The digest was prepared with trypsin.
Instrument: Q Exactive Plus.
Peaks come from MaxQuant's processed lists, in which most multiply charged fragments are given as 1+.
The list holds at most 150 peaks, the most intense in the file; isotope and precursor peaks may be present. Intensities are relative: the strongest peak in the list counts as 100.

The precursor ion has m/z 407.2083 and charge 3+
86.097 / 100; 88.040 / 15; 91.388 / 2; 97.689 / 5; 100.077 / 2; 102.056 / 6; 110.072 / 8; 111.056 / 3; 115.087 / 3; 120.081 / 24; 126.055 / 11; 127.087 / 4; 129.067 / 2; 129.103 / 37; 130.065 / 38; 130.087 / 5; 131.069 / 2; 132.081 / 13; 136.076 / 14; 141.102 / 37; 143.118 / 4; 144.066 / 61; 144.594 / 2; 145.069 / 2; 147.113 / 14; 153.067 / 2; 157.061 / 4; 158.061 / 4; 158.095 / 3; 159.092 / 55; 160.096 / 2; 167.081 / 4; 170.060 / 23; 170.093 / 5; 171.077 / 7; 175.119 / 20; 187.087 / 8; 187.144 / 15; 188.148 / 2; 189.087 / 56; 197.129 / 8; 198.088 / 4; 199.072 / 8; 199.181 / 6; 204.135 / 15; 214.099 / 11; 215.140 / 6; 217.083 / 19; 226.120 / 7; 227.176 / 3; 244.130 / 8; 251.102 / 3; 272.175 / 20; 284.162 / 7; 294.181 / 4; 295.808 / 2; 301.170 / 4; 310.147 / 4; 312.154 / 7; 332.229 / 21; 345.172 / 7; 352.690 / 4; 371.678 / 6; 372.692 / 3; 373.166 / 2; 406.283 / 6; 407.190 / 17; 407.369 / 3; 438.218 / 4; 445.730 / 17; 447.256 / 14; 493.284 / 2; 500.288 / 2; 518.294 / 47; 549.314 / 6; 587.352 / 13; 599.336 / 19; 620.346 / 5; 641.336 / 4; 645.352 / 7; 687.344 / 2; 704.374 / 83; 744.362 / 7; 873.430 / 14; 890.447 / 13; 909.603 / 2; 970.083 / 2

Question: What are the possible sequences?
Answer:
1. DTLWWADKGK (0.99)

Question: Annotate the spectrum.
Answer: 86.097 imm(L/I), 704.374 y6, 189.087 a2, 159.092 imm(W), 518.294 y5, 129.103 y1-H2O, 332.229 y3, 217.083 b2, 445.730 y7++, 187.144 int(TL-CO), 204.135 y2, 88.040 a1, 147.113 y1, 873.430 y7-NH3, 447.256 y4, 890.447 y7, 244.130 int(DK), 197.129 int(TL-H2O), 199.072 b2-H2O, 345.172 int(WW-CO), 312.154 b3-H2O, 215.140 int(TL), 130.087 y1-NH3, 352.690 y6++, 687.344 y6-NH3, 500.288 y5-H2O, 188.148 int(TL-CO) isotope, 373.166 int(WW), 160.096 imm(W) isotope

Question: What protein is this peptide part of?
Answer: Phosphoenolpyruvate carboxykinase (ATP) (pckA, A0A411IME6), residues 79 to 88; it is shared, with other genes numbering 1.